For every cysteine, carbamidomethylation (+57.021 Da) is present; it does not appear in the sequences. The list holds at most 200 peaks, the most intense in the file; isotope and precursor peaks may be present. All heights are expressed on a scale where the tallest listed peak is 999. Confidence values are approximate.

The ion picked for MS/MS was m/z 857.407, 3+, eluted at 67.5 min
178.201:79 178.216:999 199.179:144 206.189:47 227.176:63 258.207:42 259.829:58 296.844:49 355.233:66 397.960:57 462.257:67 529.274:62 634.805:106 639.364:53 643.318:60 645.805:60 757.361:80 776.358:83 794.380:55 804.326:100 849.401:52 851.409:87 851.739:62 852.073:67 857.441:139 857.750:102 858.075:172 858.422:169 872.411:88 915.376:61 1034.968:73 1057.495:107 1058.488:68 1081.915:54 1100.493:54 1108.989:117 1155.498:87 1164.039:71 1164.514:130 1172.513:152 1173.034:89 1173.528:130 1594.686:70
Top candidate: LIQFHFHW(diox)GSLDGQGSEHTVDK (less likely)
Observed mass: 2569.199 Da
Peak assignments: a2 = 199.179, b2 = 227.176, b3 = 355.233, y4 = 462.257, b10-17(2+) = 634.805, b5 = 639.364, b10(2+) = 643.318, b12(2+) = 757.361, parent-18(3+) = 851.409, parent-18(3+)+i = 851.739, parent-18(3+)+2i = 852.073, y8 = 872.411, y18(2+) = 1034.968, y10 = 1057.495, y11-17 = 1155.498, y11 = 1172.513

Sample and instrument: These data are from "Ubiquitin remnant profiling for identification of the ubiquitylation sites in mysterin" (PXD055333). Taxon: Homo sapiens. Conditions of this sample: strain: HEK293T; material: cells; genotype: mysterin RING finger and ATPase mutant (H4014N/K2426A/K2775A) overexpression; extract: K-ε-GG ubiquitin remnant peptide enrichment. The digestion used trypsin. Recorded with HCD fragmentation (instrument: Orbitrap Fusion Lumos).